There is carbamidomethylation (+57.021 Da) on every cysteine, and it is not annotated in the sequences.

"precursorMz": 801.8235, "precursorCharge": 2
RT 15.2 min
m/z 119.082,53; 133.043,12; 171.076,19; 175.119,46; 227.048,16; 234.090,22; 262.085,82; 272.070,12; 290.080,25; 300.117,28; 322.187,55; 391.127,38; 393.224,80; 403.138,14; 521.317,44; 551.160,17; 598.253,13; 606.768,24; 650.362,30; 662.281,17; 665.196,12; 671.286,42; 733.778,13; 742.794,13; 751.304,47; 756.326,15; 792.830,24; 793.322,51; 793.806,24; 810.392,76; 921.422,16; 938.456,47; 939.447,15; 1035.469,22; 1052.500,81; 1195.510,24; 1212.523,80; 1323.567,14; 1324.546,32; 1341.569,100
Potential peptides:
* TCECNQCEKAFR, probability 99%
Mods: only the fixed ones; Molecular formula: C62H99N21O23S3; Monoisotopic mass: 1601.6385 Da; Precursor mass error: -3.8 ppm; Share of listed intensity explained: 87%; Backbone bonds with an ion: 11 of 11; Measured neutral mass: 1601.632 Da; Residues the ladder does not order: none
Matched peaks: y1 +R (175.119), y2 +F (322.187), y3 +A (393.224), y4 +K (521.317), y5 +E (650.362), y6 +C (810.392), y7 +Q (938.456), y8 +N (1052.500), y9 +C (1212.523), y9^2 (606.768), y10 +E (1341.569), y10^2 (671.286), y11^2 +C (751.304), b2 +TC (262.085), b3 +E (391.127), b4 +C (551.160), b5 +N (665.196), y7-NH3 (921.422), y8-NH3 (1035.469), y9-NH3 (1195.510), y9-NH3^2 (598.253), y10-H2O (1323.567), y10-NH3 (1324.546), y10-H2O^2 (662.281), y11-NH3^2 (742.794), a2 (234.090), parent-H2O^2 (792.830), parent-NH3^2 (793.322), int(CE-H2O) (272.070), int(CE) (290.080), int(CNQ) (403.138), imm. C(cam) (133.043)

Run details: Experimental condition: run type: standard. Acquired with HCD fragmentation. Material: synthetic peptides.